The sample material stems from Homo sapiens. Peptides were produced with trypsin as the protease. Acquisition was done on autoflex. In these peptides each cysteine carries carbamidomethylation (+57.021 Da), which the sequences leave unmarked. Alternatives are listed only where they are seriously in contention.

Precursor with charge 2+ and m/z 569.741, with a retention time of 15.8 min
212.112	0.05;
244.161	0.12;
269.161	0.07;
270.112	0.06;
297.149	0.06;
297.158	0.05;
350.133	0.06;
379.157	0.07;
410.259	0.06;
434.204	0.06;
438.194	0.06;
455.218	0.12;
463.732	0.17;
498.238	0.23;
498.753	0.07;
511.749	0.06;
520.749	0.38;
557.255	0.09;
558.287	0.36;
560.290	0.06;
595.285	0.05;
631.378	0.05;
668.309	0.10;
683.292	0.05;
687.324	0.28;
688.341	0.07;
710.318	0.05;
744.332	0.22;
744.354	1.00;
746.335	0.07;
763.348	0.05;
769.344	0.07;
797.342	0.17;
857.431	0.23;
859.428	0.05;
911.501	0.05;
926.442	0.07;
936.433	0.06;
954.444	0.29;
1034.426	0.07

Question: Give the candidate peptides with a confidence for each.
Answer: NS[Phospho]LGEGQEPK, confident

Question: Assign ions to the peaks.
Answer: {"y2": 244.161, "b3-H3PO4": 297.158, "y9-H3PO4^2": 463.732, "precursor-H3PO4^2": 520.749, "y5": 558.287, "b7-H3PO4": 668.309, "y6": 687.324, "y7": 744.354, "b8-H3PO4": 797.342, "y8": 857.431, "y9-H3PO4": 926.442}

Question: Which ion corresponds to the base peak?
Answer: For m/z 744.354, the assignment is y7: the last 7 residues (GEGQEPK), charge 1+.

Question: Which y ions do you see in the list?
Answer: y2, y5, y6, y7 and y8.

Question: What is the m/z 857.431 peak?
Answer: m/z 857.431, ion y8, the last 8 residues (LGEGQEPK), charge 1+.

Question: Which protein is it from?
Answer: Rho family-interacting cell polarization regulator 2 (RIPOR2, Q9Y4F9), residues 488 to 497.